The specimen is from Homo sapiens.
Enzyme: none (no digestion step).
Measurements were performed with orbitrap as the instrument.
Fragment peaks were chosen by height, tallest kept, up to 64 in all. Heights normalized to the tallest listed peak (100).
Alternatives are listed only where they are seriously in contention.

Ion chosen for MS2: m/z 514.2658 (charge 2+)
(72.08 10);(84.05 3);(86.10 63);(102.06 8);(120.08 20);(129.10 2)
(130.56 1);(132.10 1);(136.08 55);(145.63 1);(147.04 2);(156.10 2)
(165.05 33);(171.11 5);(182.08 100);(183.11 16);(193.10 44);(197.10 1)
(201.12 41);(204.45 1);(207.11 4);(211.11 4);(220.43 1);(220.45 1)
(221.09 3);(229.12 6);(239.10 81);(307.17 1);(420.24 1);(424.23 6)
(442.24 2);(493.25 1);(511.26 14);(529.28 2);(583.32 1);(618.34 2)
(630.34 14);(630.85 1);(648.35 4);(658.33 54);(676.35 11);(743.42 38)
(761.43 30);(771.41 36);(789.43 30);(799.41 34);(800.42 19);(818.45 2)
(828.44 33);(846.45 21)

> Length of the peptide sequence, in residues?
It contains 9 residues.

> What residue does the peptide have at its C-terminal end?
Tyrosine (Y).

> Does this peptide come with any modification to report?
None to report.

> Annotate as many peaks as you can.
y1 +Y	182.08
y2 +G	239.10
y7	799.41
b2 +EV	229.12
b4 +GR	442.24
b5 +S	529.28
b6 +F	676.35
b7 +L	789.43
b8 +G	846.45
y2-H2O	221.09
b2-H2O	211.11
b4-H2O	424.23
b5-H2O	511.26
b6-H2O	658.33
b7-H2O	771.41
b8-H2O	828.44
a1	102.06
a2	201.12
a6	648.35
a7	761.43
a8	818.45
internal LG	171.11
V immonium	72.08
E-H2O immonium	84.05
L/I immonium	86.10
F immonium	120.08
Y immonium	136.08

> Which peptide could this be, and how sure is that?
EVGRSFLGY
Posterior probability: 0.99
Runners-up: -

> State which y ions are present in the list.
y1, y2 and y7.

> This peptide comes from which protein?
Inositol polyphosphate 4-phosphatase type II (INPP4B, O15327), residues 139 to 147.

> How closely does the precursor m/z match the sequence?
The calculated m/z equals 514.2640; accordingly, the error equals +3.5 ppm.

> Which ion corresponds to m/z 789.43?
Identity of m/z 789.43: b7 - the first 7 residues (EVGRSFL), charge 1+.